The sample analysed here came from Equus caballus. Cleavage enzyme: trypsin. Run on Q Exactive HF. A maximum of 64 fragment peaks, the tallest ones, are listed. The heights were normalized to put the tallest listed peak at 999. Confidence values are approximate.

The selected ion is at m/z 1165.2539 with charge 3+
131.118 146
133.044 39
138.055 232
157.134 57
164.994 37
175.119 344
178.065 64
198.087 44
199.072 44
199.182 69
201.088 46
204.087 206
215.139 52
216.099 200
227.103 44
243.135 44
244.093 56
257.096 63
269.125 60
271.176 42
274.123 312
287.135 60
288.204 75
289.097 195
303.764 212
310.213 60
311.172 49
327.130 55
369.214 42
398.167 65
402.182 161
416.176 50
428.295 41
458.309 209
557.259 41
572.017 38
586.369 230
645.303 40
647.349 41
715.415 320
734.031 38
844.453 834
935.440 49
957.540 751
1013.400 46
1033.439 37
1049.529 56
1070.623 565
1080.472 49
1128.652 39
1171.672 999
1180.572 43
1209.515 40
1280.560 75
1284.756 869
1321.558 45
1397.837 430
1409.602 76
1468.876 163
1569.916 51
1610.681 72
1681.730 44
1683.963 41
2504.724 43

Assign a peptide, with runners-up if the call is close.
LC[Carbamidomethyl]QPEGIHIC[Carbamidomethyl]DGTEAENTAILTLLEEQGLIR [99%]

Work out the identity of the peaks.
  175.12 y1
  288.20 y2
  458.31 y4
  586.37 y5
  715.42 y6
  844.45 y7
  957.54 y8
  1070.62 y9
  1171.67 y10
  1284.76 y11
  1397.84 y12
  1468.88 y13
  1569.92 y14
  1683.96 y15
  274.12 b2
  402.18 b3
  935.44 b8
  1681.73 b15
  271.18 y2-17
  198.09 int. NT-18
  201.09 int. EA
  215.14 int. LT
  216.10 int. NT
  227.10 int. PE
  243.14 int. LE
  244.09 int. EN
  269.13 int. NTA-18
  287.14 int. NTA
  289.10 int. C[Carbamidomethyl]Q
  416.18 int. AENT
  647.35 int. PEGIHI
  133.04 immonium C(cam)

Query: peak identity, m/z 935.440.
mz=935.440; ion=b8; description=the first 8 residues (LCQPEGIH), charge 1+

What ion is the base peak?
m/z 1171.672 = y10; the last 10 residues (TLLEEQGLIR), charge 1+.

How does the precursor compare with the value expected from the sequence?
Computed m/z 1165.2482, giving +4.9 ppm error.

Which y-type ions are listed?
y1, y2, y4, y5, y6, y7, y8, y9, y10, y11, y12, y13, y14 and y15.